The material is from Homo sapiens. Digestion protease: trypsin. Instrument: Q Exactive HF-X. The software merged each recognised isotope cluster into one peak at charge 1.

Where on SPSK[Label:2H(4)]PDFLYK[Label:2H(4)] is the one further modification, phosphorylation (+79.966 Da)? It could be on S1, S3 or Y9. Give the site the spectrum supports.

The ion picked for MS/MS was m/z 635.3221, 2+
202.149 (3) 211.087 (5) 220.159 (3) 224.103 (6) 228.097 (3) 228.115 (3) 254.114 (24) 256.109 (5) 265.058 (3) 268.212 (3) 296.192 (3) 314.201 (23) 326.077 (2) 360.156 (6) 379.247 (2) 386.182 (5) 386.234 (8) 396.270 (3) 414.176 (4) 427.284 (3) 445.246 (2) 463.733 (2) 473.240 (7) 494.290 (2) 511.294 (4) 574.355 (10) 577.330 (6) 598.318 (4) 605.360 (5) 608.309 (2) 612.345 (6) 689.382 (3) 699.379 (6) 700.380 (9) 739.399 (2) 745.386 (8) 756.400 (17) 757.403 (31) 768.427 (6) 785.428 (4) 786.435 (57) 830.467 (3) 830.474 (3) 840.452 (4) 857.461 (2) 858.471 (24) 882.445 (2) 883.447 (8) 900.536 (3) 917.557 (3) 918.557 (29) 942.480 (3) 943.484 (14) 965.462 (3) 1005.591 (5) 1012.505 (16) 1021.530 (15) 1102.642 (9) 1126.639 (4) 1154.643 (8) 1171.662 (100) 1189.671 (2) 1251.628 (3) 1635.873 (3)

The observation of b2 at 265.058, y8 at 1005.591 and y9 at 1102.642 is consistent with S1 and inconsistent with S3. On the basis of y2 at 314.201, y6 at 786.435 and y7 at 918.557, the site that fits is S1, not Y9. With the modification at S1, the peptide reads S[Phospho]PSK[Label:2H(4)]PDFLYK[Label:2H(4)].

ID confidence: very strong
Fragment matches: 314.201 is y2; 427.284 is y3; 574.355 is y4; 689.382 is y5; 786.435 is y6; 918.557 is y7; 1005.591 is y8; 1102.642 is y9; 265.058 is b2; 296.192 is y2-H2O; 768.427 is y6-H2O; 494.290 is y8-H2O^2+; 254.114 is b3-H3PO4; 386.234 is b4-H3PO4; 598.318 is b6-H3PO4; 745.386 is b7-H3PO4; 858.471 is b8-H3PO4; 1021.530 is b9-H3PO4; 202.149 is internal SK[Label:2H(4)]-H2O; 220.159 is internal SK[Label:2H(4)]; 360.156 is internal PDF; 473.240 is internal PDFL